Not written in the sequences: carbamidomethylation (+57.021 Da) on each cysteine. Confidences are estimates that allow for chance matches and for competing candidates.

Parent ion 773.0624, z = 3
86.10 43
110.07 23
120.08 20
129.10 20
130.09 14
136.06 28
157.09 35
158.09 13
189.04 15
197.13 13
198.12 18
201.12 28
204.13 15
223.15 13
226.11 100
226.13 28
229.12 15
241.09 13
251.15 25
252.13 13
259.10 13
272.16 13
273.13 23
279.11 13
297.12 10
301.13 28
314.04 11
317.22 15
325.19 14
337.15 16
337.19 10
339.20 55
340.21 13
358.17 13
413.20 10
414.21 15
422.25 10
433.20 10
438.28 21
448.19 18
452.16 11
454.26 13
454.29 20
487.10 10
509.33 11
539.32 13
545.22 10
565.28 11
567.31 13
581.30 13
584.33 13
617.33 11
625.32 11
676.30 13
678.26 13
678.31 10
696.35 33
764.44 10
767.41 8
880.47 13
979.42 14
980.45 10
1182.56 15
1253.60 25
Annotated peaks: 204.13 (y2); 317.22 (y3); 617.33 (y5); 1182.56 (y10); 1253.60 (y11); 157.09 (b2); 86.10 (immonium L/I); 120.08 (immonium F)
Leading candidate: GVVPQLVEEIASTDDFYHLGK
Confidence: highly likely
Modified residues: none
Elemental formula: C105H161N25O34
Calculated mass: 2316.1638 Da
Precursor mass error: +0.7 ppm
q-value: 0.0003
Precursor neutral mass: 2316.165 Da

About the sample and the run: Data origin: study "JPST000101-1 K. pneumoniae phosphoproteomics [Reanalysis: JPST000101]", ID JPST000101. Sample species: Klebsiella pneumoniae. Experimental condition: extract: phosphopeptide enrichment. Proteins were digested with trypsin. What were the spectra measured on? TripleTOF 5600.